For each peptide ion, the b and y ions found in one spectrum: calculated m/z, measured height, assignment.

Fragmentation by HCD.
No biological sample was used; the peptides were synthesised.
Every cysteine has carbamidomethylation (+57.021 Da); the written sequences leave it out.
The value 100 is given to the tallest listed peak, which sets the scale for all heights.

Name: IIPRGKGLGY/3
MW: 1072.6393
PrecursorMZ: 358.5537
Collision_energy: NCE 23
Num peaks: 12
182.081 2 y1
227.175 4 b2
239.103 2 y2
352.187 1 y3
361.737 1 b7^2
375.716 1 y7^2
409.208 1 y4
424.243 100 y8^2
480.785 20 y9^2
594.325 1 y6
722.467 1 b7
847.478 1 y8

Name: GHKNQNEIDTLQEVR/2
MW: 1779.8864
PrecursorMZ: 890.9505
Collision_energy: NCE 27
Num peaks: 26
175.119 18 y1
195.088 64 b2
274.187 20 y2
323.183 39 b3
403.230 9 y3
437.226 19 b4
531.289 13 y4
565.284 14 b5
644.373 7 y5
679.327 9 b6
745.420 39 y6
793.910 100 y13^2
808.370 9 b7
860.447 22 y7
862.440 14 y14^2
921.454 11 b8
973.531 18 y8
1036.481 16 b9
1102.574 15 y9
1137.528 6 b10
1216.617 27 y10
1344.675 29 y11
1458.718 72 y12
1507.714 9 b13
1586.813 8 y13
1606.782 9 b14

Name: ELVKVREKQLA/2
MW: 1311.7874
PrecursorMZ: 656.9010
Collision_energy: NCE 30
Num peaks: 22
203.139 10 y2
243.134 47 b2
331.198 6 y3
342.202 8 b3
459.293 6 y4
470.297 1 b4
486.303 23 y8^2
491.806 16 b8^2
535.838 41 y9^2
555.835 54 b9^2
569.366 4 b5
588.335 2 y5
592.380 15 y10^2
612.377 100 b10^2
725.467 3 b6
744.436 18 y6
843.505 32 y7
854.509 6 b7
971.600 37 y8
982.604 23 b8
1070.668 22 y9
1110.663 7 b9

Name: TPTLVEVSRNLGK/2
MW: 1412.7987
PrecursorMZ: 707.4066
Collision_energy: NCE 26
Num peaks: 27
147.113 33 y1
199.108 28 b2
204.134 30 y2
300.155 16 b3
317.218 10 y3
413.239 49 b4
431.261 7 y4
501.291 8 y9^2
512.308 37 b5
549.301 12 b10^2
557.833 8 y10^2
587.362 12 y5
605.843 16 b11^2
608.356 64 y11^2
641.350 26 b6
656.883 66 y12^2
674.394 45 y6
740.419 12 b7
773.463 32 y7
902.505 100 y8
983.552 7 b9
1001.574 77 y9
1097.595 7 b10
1114.658 20 y10
1210.679 27 b11
1215.706 19 y11
1267.700 15 b12

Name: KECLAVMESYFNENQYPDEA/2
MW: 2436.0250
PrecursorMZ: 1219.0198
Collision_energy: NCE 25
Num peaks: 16
219.098 2 y2
334.124 2 y3
431.177 100 y4
531.260 3 b4
594.241 22 y5
602.297 5 b5
701.365 16 b6
722.299 3 y6
832.406 6 b7
836.342 3 y7
922.403 3 b15^2
961.448 7 b8
1003.935 2 b16^2
1048.480 2 b9
1079.428 2 y9
1358.612 2 b11